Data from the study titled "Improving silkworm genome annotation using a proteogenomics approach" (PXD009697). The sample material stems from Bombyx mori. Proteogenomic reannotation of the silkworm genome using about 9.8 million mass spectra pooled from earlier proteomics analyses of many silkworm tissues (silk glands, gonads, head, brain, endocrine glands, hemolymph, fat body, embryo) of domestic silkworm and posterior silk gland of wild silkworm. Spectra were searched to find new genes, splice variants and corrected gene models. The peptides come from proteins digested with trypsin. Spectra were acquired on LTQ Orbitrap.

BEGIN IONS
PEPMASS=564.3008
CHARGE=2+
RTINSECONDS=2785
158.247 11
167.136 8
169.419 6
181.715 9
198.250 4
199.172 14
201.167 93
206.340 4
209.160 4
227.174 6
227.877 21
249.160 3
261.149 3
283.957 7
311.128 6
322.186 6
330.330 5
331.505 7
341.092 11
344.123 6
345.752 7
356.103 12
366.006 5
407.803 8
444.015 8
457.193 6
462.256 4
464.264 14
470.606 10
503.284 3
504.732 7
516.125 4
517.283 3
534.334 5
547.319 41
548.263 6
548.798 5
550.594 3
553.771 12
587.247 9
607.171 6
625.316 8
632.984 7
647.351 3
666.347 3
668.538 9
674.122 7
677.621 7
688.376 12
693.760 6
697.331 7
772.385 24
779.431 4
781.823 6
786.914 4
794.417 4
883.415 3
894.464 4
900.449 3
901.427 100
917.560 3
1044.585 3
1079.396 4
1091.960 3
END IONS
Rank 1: IIEFYIN[Deamidated]SK
Match confidence: highly likely, 95%
Alternatives: none found
Formula: C54H82N10O16
Theoretical neutral mass: 1126.5910 Da
Precursor mass error: -3.5 ppm
Share of listed intensity explained: 25%
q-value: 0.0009
From protein: Uncharacterized protein (A0A8R2AR03)
Protein positions: 98-106
Taxon: Bombyx mori
Measured neutral mass: 1126.587 Da
Order not fixed by the main ion series: S8-K9
Marked peaks:
462.26: y4
625.32: y5 +Y
772.39: y6 +F
901.43: y7 +E
227.17: b2 +II
503.28: b4 +EF
666.35: b5 +Y
779.43: b6 +I
894.46: b7 +N[Deamidated]
883.42: y7-H2O